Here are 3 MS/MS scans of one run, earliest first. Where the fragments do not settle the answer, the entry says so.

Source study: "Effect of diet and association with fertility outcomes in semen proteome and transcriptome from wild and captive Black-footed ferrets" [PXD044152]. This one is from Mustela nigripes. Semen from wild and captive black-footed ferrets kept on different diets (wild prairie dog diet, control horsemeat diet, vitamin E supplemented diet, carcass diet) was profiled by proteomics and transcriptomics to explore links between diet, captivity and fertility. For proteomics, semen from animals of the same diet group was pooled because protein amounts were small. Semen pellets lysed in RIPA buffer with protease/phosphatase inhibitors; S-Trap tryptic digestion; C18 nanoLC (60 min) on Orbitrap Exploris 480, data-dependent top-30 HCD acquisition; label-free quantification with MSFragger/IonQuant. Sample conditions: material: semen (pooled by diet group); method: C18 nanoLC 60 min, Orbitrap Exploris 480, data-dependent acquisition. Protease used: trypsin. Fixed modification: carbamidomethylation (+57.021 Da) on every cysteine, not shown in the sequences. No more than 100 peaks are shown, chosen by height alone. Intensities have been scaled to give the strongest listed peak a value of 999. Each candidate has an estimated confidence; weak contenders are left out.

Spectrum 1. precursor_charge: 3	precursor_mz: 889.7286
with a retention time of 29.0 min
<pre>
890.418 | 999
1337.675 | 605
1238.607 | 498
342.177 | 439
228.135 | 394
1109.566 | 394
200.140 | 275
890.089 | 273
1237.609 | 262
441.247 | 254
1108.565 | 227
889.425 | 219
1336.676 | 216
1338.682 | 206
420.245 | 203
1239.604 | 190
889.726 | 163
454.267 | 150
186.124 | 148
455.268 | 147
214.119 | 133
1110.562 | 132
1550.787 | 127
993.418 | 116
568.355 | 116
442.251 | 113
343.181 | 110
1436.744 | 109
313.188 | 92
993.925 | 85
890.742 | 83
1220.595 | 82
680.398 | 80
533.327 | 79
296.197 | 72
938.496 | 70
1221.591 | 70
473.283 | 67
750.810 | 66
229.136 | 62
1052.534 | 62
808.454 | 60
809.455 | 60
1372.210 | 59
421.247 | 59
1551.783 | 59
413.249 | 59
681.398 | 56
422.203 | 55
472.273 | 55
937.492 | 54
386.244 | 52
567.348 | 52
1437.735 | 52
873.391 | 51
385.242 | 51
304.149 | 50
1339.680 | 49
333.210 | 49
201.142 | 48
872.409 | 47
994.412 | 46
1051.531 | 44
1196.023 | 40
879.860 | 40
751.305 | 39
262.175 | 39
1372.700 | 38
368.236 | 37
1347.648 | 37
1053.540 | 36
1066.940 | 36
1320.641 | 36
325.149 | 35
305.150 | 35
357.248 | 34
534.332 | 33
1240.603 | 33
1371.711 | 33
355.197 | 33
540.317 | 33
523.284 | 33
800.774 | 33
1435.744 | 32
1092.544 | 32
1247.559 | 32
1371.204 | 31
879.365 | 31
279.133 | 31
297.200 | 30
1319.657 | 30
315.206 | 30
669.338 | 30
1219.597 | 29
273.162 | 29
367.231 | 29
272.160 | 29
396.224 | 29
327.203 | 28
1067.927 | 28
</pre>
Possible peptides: none found
Neutral mass: 2666.164 Da

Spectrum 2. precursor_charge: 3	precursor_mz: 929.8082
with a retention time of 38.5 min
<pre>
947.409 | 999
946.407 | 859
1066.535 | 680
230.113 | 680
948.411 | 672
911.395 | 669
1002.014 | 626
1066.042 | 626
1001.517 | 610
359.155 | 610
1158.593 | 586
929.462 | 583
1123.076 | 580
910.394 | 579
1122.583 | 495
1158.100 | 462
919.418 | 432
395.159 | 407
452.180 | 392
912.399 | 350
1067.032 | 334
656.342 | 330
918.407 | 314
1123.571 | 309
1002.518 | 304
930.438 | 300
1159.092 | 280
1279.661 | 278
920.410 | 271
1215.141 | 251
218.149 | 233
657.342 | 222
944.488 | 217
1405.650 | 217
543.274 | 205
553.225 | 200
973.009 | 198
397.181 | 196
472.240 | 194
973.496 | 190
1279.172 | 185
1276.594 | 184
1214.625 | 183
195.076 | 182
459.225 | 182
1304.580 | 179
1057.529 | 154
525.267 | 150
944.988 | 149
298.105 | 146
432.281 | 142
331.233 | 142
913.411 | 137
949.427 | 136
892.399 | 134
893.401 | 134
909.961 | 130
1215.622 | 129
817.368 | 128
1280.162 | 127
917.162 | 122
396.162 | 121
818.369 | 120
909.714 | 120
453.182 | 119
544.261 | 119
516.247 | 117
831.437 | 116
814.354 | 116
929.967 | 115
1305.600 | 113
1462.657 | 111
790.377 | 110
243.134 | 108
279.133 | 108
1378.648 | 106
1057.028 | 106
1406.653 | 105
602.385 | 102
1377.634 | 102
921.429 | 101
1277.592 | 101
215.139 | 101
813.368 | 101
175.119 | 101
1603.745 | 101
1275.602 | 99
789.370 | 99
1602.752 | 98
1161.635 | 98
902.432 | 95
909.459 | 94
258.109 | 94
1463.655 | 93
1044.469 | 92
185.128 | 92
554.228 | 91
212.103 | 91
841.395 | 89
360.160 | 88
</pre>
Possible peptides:
- TQELAIEGGPEEQSRPFSVEGLTLAK picked at isotope +1 0.99
Calculated mass: 2785.4134 Da
Bonds covered: 14 of 25
From protein: Protein FAM71E2 isoform X1 (FAM71E2, A0A8U0UZ66)
Neutral mass: 2786.403 Da (M+1 peak)
Peak identities: 1066.535 y20++ isotope; 230.113 b2; 1002.014 y19++ isotope; 1066.042 y20++; 1001.517 y19++; 359.155 b3; 1158.593 y22++ isotope; 1123.076 y21++ isotope; 1122.583 y21++; 1158.100 y22++; 1067.032 y20++ 2nd isotope; 1123.571 y21++ 2nd isotope; 1002.518 y19++ 2nd isotope; 1159.092 y22++ 2nd isotope; 218.149 y2; 944.488 y17++; 543.274 b5; 973.009 y18++; 472.240 b4; 1279.172 y24++; 1214.625 y23++; 1057.529 y20-NH3++; 525.267 b5-H2O; 944.988 y17++ isotope; 432.281 y4; 331.233 y3; 831.437 y15++; 1057.028 y20-H2O++; 602.385 y6; 1161.635 y11; 212.103 b2-H2O; 360.160 b3 isotope

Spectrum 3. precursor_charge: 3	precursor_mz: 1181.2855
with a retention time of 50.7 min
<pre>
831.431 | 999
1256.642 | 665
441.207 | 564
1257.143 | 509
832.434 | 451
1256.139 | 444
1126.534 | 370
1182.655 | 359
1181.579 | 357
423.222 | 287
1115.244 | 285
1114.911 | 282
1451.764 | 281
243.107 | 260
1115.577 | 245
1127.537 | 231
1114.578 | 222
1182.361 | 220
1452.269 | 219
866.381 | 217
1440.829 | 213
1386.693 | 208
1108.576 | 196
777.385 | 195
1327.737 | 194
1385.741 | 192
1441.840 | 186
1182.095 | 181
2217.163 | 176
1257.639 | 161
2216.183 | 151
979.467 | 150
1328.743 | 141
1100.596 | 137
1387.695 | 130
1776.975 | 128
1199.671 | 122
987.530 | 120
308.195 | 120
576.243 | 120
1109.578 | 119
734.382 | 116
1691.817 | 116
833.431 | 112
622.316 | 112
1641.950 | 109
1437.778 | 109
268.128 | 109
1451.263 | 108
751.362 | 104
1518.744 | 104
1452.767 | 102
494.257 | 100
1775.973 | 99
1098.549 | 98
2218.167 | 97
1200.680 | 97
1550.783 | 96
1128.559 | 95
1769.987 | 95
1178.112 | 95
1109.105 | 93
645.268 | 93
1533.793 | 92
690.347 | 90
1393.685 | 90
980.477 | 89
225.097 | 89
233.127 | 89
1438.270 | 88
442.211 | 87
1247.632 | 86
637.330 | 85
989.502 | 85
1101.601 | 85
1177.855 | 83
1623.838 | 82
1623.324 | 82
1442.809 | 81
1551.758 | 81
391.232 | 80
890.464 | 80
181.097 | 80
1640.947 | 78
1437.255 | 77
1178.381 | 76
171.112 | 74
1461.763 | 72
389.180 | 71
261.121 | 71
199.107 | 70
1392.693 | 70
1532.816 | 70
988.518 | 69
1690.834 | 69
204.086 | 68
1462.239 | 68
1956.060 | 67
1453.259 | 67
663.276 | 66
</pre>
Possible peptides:
- LSPPLDAQEDLFPYWESIIQVLRPPPVPTHS 0.90
Calculated mass: 3540.8293 Da
Bonds covered: 15 of 30
Neutral mass: 3540.835 Da
Peak identities: 831.431 y8; 441.207 y4; 832.434 y8 isotope; 423.222 int(PPLD); 1115.244 y29+++ 2nd isotope; 1114.911 y29+++ isotope; 1451.764 y25-NH3++; 243.107 y2; 1115.577 y29+++ 3rd isotope; 1114.578 y29+++; 1452.269 y25-NH3++ isotope; 1440.829 y13; 1108.576 y19++; 1327.737 y12; 1441.840 y13 isotope; 2216.183 y19; 1328.743 y12 isotope; 1100.596 y10; 1199.671 y11; 987.530 y9; 308.195 int(PPL); 576.243 int(PYWE); 734.382 y7; 833.431 y8 2nd isotope; 622.316 int(PPLDAQ); 1641.950 y15 isotope; 1451.263 y25-H2O++; 1452.767 y25-NH3++ 2nd isotope; 494.257 int(PPLDA); 1200.680 y11 isotope; 1769.987 y16; 225.097 y2-H2O; 442.211 y4 isotope; 637.330 y6; 1101.601 y10 isotope; 391.232 int(PPPV); 1640.947 y15; 1956.060 y17; 1453.259 y25-NH3++ 3rd isotope; 663.276 int(PYWES)